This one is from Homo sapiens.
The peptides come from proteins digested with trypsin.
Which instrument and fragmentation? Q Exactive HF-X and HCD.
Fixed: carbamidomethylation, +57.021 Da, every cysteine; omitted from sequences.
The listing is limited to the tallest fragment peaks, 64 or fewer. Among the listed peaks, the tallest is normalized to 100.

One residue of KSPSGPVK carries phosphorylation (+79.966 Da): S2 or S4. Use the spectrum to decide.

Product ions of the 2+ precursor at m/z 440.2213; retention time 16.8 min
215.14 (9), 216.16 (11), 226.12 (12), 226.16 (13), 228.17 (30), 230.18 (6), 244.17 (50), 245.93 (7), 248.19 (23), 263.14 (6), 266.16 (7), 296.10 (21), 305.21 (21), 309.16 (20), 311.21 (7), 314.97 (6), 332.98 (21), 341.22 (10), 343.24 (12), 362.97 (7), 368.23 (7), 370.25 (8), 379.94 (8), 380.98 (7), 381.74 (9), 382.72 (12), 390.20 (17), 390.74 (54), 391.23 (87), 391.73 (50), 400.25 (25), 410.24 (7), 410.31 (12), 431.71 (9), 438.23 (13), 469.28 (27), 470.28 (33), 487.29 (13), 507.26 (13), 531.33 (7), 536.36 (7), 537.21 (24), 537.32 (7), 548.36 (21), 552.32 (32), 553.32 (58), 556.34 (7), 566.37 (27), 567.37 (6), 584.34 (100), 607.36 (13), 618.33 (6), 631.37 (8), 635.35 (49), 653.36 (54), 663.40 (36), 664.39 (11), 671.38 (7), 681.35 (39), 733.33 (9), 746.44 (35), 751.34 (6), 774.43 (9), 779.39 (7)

The position is S2, as in KS[Phospho]PSGPVK. A modification at S2 accounts for b2+ at 296.10, y5+ at 487.29 and y6+ at 584.34, whereas one at S4 does not.

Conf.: 0.99
Assignments:
584.34	y6+
391.23	precursor-H3PO4++
653.36	y7-H3PO4+
635.35	b7-H3PO4+
228.17	y2-H2O+
469.28	y5-H2O+
400.25	y4+
537.21	b5+
296.10	b2+
487.29	y5+
438.23	internal PSGPV
343.24	y3+
431.71	precursor-NH3++
733.33	b7+
751.34	y7+